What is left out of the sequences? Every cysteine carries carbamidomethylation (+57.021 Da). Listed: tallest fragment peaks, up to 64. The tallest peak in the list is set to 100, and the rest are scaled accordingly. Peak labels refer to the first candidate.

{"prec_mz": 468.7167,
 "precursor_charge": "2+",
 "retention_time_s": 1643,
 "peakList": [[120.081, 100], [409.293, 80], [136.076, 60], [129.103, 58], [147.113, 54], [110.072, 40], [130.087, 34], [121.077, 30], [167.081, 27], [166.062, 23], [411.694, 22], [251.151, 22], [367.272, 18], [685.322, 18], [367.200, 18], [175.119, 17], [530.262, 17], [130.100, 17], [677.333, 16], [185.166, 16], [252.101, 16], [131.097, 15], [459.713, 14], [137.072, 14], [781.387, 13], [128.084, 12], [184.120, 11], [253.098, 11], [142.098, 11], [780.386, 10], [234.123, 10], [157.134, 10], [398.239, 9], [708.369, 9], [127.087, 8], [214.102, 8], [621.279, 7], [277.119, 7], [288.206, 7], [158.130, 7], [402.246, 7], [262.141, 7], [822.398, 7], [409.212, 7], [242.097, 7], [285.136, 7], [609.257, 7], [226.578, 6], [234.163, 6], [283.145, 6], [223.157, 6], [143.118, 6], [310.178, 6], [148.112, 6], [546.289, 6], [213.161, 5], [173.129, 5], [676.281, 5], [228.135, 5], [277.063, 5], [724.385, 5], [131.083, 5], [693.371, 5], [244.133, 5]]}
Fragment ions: 147.113: y1+ +K | 310.178: y2+ +Y | 367.200: y3+ +G | 530.262: y4+ +Y | 677.333: y5+ +F | 129.103: y1-H2O+ | 130.087: y1-NH3+ | 242.097: b2-H2O+ | 609.257: b5-H2O+ | 459.713: prec-H2O++ | 120.081: imm. F | 136.076: imm. Y
Call: QMFYGYK - very high, 99%
Explained intensity: 38% | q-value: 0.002 | Protein match: NAD(P)H-quinone oxidoreductase chain 4, chloroplastic (ndhD, P26288) | Organism: Arabidopsis thaliana | Neutral mass: 935.419 Da

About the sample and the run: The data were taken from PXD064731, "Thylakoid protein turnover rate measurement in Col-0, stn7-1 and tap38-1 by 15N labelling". The analysed material came from Arabidopsis thaliana. The sample: strain: Col-0; genotype: wild type; treatment: 15N metabolic labelling. Protein cleavage by trypsin. Fragmentation: HCD; instrument: Orbitrap Exploris 240.